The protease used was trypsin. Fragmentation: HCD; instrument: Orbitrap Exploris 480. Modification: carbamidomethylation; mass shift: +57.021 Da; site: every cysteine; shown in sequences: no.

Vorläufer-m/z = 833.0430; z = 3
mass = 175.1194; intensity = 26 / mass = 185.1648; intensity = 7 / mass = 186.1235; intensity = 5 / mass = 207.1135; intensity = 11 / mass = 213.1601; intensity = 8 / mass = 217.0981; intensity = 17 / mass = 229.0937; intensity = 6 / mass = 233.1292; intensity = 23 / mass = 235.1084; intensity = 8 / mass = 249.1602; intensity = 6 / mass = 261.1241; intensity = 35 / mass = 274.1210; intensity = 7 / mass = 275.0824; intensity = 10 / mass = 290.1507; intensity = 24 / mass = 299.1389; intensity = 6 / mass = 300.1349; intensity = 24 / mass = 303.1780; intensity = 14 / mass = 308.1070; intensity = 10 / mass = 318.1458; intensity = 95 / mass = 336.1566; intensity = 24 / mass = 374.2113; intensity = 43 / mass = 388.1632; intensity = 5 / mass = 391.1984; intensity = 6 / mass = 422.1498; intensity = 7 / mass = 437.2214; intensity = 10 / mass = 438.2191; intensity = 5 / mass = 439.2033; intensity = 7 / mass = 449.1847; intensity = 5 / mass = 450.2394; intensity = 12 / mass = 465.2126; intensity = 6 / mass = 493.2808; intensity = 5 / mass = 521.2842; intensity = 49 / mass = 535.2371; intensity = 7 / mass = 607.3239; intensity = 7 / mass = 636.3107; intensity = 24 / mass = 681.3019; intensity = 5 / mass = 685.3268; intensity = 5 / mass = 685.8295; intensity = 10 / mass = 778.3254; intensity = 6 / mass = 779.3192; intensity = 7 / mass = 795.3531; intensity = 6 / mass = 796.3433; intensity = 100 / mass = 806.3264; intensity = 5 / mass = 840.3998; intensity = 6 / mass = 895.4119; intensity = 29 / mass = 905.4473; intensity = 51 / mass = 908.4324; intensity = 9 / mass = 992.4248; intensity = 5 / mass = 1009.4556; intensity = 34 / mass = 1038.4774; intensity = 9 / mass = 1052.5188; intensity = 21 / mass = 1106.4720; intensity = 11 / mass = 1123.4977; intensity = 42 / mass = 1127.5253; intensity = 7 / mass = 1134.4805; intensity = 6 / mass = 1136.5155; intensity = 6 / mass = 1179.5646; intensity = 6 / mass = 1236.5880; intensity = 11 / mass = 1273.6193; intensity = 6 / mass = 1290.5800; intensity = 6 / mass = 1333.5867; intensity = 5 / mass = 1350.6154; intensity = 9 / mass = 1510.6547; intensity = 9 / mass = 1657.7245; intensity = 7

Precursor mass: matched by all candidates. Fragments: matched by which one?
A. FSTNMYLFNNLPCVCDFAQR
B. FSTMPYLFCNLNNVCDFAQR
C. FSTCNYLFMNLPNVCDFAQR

The peptide is FSTMPYLFCNLNNVCDFAQR (B). Looking at matched b and y ions, we get 9 for A, 16 for B and 10 for C.

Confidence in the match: very high, 99%
Identified fragments:
m/z 175.1194: y1+
m/z 207.1135: a2+
m/z 217.0981: b2-H2O+
m/z 229.0937: internal NN
m/z 233.1292: internal PY-CO
m/z 235.1084: b2+
m/z 261.1241: internal PY
m/z 275.0824: internal CN
m/z 303.1780: y2+
m/z 308.1070: internal FC
m/z 318.1458: b3-H2O+
m/z 336.1566: b3+
m/z 374.2113: y3+
m/z 388.1632: internal CNL
m/z 422.1498: internal FCN
m/z 439.2033: y7-H2O++
m/z 449.1847: b4-H2O+
m/z 521.2842: y4+
m/z 535.2371: internal LFCN
m/z 636.3107: y5+
m/z 778.3254: y6-H2O+
m/z 779.3192: y6-NH3+
m/z 795.3531: internal PYLFCN
m/z 796.3433: y6+
m/z 840.3998: b7+
m/z 895.4119: y7+
m/z 992.4248: y8-NH3+
m/z 1009.4556: y8+
m/z 1106.4720: y9-NH3+
m/z 1123.4977: y9+
m/z 1236.5880: y10+
m/z 1333.5867: y11-NH3+
m/z 1350.6154: y11+
m/z 1510.6547: y12+
m/z 1657.7245: y13+